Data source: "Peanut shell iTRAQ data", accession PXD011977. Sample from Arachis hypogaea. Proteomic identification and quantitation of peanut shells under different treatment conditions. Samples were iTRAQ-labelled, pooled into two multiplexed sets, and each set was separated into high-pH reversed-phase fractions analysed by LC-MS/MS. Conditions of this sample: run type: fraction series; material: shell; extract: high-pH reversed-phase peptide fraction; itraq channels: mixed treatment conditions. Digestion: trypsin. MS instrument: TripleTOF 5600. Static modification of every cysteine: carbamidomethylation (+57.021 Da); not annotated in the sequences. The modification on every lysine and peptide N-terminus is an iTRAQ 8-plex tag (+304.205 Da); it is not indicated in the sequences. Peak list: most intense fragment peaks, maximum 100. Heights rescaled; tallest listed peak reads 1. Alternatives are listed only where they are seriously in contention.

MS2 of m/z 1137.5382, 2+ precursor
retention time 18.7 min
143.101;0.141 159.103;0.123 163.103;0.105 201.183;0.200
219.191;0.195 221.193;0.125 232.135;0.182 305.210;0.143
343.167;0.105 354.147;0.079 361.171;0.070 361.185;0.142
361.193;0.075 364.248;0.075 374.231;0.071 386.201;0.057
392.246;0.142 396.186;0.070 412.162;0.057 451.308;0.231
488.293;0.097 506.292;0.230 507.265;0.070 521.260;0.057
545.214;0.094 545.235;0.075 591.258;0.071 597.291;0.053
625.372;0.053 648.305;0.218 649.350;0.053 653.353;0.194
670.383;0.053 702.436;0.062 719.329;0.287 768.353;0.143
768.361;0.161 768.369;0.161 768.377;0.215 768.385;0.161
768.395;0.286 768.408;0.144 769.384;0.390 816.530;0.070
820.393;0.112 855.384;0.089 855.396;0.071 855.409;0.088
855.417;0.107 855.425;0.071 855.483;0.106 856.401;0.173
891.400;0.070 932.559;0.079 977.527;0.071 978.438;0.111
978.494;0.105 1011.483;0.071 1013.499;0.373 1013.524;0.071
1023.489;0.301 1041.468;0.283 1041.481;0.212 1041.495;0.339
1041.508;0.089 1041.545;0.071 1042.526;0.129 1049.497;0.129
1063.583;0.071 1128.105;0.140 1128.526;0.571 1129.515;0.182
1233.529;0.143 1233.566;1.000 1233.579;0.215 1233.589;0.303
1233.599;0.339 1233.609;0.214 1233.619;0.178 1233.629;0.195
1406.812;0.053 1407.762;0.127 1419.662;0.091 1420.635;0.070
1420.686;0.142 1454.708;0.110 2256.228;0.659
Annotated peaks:
y3 +EGR 361.19
y6 +GTE 648.31
y7 +A 719.33
y8 +T 820.39
y9 +A 891.40
y10 +S 978.44
y11 +A 1049.50
y13 +PS 1233.57
y14 +W 1419.66
b1 +S 392.25
b2 +N 506.29
b3 +F 653.35
b4 +D 768.39
b5 +S 855.42
b6 +W 1041.50
b11 1454.71
y3-H2O 343.17
b6-H2O 1023.49
a1 364.25
a3 625.37
a6 1013.50
prec-H2O^2+ 1128.53
Possible identities: {"SNFDSWPSASATAGTEEGR": "firm, 98%"}
Molecular formula: C89[13C]7H144N27[15N]O36 | Intensity explained: 35% | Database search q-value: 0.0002 | Observed mass: 2273.062 Da | Stretches of unproven order: P7-S8, G14-E16, E17-R19